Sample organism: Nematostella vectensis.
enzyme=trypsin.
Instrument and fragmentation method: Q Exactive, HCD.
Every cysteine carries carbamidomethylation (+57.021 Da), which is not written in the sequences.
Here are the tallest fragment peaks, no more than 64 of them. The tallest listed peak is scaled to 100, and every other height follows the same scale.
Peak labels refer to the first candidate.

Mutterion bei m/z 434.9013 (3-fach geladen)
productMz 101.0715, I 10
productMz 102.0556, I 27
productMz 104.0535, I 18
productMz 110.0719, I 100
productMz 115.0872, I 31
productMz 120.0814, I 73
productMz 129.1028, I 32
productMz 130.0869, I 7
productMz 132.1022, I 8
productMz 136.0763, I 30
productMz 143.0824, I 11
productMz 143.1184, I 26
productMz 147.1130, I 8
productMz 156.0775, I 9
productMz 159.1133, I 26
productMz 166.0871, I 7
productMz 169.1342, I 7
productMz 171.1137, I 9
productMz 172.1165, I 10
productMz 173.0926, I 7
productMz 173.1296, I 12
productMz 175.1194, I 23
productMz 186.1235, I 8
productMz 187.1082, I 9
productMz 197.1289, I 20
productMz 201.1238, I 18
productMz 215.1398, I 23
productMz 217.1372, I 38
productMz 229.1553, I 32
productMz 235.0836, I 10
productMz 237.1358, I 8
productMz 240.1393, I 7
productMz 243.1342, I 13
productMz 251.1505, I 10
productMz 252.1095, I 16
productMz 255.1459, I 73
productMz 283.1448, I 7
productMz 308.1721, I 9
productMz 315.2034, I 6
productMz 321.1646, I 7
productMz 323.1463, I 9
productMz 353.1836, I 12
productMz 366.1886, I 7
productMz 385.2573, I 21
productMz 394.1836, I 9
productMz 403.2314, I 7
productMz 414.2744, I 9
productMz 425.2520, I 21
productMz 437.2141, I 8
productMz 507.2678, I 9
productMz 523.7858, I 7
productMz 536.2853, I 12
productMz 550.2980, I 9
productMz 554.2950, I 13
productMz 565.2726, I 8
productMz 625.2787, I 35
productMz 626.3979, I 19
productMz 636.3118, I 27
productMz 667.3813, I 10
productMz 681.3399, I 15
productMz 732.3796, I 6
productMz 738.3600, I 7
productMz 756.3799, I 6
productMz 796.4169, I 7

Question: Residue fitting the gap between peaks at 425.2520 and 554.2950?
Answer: That is a gap of 129.0430, so it matches glutamate (E) (residue mass 129.0426).

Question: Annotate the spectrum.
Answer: 255.15 y2 +HV; 425.25 y4 +GI; 554.30 y5 +E; 667.38 y6 +L; 796.42 y7 +E; 523.79 y9 2+ +HL; 143.08 b2 +AA; 394.18 b4 +NH; 507.27 b5 +L; 636.31 b6 +E; 237.14 y2-H2O; 536.29 y5-H2O; 115.09 a2; 366.19 a4; 308.17 int. GIH; 323.15 int. ANH; 437.21 int. EGIH; 102.06 immonium E; 110.07 immonium H

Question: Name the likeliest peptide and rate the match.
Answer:
#1 AANHLELEGIHV | 99%

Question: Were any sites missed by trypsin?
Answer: None.